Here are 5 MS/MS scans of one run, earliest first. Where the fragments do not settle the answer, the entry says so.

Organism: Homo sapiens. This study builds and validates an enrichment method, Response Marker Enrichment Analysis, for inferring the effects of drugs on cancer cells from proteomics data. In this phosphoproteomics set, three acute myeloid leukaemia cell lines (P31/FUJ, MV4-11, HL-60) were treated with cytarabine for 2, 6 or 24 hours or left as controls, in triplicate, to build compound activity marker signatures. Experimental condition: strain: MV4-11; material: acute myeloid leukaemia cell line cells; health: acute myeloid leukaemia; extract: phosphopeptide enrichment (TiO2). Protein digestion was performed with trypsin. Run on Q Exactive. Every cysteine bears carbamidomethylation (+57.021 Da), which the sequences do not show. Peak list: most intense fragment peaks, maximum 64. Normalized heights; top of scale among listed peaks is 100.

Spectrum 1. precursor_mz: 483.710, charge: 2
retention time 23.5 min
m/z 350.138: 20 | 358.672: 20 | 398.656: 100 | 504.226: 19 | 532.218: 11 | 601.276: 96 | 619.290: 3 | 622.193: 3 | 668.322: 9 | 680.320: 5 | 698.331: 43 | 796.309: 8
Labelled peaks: y6 at 796.309; y6++ at 398.656; b5 at 532.218; y4-H3PO4 at 504.226; y5-H3PO4 at 601.276; y6-H3PO4 at 698.331; internal PPS(+79.97)ME at 622.193
Likeliest peptide: GLPPS(+79.97)MER [probable, 95%]
Mods: phosphorylation on S5
Chemical formula: C37H64N11O15PS
Monoisotopic mass: 965.4042 Da
Explained intensity: 83%
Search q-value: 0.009
Observed mass: 965.405 Da

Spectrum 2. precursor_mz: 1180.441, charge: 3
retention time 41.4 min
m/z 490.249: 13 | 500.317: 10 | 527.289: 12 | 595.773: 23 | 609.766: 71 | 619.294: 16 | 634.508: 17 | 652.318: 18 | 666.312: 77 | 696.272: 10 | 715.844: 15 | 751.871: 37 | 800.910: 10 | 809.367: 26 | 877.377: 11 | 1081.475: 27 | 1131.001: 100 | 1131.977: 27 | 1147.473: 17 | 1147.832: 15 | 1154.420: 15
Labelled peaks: no assignments
Likeliest peptide: unknown
Observed mass: 3538.301 Da

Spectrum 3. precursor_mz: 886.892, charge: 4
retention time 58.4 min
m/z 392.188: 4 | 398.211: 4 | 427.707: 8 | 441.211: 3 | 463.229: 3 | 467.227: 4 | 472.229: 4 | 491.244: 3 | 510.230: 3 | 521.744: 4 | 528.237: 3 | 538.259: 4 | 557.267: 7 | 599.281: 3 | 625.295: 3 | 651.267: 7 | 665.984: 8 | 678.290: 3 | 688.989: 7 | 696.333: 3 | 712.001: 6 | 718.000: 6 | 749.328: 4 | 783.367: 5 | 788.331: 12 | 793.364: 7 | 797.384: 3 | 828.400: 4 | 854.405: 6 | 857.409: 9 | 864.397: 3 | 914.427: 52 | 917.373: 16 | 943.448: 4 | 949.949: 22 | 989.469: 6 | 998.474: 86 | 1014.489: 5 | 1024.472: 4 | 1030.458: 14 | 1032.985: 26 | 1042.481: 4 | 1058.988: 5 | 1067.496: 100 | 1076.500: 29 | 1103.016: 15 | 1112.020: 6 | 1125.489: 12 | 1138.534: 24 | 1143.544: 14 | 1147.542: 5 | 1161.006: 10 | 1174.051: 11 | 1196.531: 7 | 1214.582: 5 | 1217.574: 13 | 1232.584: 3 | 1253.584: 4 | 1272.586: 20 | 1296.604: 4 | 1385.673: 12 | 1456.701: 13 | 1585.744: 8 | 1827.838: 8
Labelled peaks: no assignments
Likeliest peptide: no peptide assigned
Observed mass: 3543.539 Da

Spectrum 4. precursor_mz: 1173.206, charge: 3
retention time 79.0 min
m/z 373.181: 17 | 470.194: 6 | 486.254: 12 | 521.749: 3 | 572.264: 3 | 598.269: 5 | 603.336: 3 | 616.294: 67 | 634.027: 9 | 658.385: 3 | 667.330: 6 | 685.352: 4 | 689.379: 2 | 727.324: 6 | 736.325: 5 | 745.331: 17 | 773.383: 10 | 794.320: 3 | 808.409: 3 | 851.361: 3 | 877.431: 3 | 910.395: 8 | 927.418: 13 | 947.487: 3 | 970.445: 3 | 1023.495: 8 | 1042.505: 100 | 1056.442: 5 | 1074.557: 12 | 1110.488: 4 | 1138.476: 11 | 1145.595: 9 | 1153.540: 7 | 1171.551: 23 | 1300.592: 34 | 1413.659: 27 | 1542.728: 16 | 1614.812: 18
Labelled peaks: no assignments
Likeliest peptide: none found
Observed mass: 3516.596 Da

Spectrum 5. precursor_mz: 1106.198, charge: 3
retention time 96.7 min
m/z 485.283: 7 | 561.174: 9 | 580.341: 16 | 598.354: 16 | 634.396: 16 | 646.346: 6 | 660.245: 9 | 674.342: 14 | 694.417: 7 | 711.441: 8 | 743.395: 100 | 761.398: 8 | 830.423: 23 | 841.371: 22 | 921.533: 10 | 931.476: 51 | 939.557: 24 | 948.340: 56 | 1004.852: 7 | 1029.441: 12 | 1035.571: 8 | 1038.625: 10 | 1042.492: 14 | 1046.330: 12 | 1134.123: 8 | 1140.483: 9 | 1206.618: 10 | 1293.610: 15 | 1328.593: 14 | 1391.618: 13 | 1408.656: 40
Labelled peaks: y7 at 841.371; y9 at 1029.441; y12 at 1391.618; b6 at 598.354; b7 at 711.441; b9 at 939.557; b10 at 1038.625; y6-H3PO4 at 646.346; y7-H3PO4 at 743.395; y8-H3PO4 at 830.423; y9-H3PO4 at 931.476; y10-NH3 at 1140.483; y11-H3PO4 at 1206.618; y12-H3PO4 at 1293.610; y13-H3PO4 at 1408.656; b6-H2O at 580.341; b7-NH3 at 694.417; b9-H2O at 921.533
Likeliest peptide: ATLQALLEVVASDDGDVLDSFQTSPS(+79.97)TESLK [possible, 40%]; ATLQALLEVVASDDGDVLDSFQTSPSTES(+79.97)LK [unlikely, 30%]; ATLQALLEVVASDDGDVLDSFQTSPST(+79.97)ESLK [unlikely, 20%]
Observed mass: 3315.572 Da